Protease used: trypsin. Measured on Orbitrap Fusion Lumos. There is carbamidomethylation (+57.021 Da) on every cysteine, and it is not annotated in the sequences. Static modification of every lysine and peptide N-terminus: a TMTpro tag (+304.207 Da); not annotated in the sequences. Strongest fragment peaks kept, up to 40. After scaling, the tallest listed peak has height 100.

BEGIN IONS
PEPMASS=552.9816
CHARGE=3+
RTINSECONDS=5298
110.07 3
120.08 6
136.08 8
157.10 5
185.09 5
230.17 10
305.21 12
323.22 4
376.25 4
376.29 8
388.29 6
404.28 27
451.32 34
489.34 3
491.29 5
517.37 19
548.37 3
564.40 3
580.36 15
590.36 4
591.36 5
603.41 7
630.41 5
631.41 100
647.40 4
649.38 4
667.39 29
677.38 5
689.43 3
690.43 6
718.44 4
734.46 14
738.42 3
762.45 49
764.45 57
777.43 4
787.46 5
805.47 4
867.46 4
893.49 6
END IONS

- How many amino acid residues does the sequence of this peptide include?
  9 residues.

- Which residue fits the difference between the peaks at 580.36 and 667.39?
  They sit 87.03 apart, and that matches serine (S) (residue mass 87.03).

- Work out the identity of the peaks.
  451.32 = y1+ +K, 580.36 = y2+ +E, 667.39 = y3+ +S, 764.45 = y4+ +P, 404.28 = b1+ +V, 517.37 = b2+ +L, 631.41 = b3+ +N, 762.45 = b4+ +M, 893.49 = b5+ +M, 649.38 = y3-H2O+, 376.29 = a1+, 603.41 = a3+, 734.46 = a4+, 157.10 = int PS-CO, 185.09 = int PS, 305.21 = whole tag

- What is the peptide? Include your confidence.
  - VLNMMPSEK [almost certain, 99%]

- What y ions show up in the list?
  y1, y2, y3 and y4.

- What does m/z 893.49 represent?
  The signal at m/z 893.49 is annotated b5+: the first 5 residues (VLNMM), charge 1+.

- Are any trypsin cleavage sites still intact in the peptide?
  None present.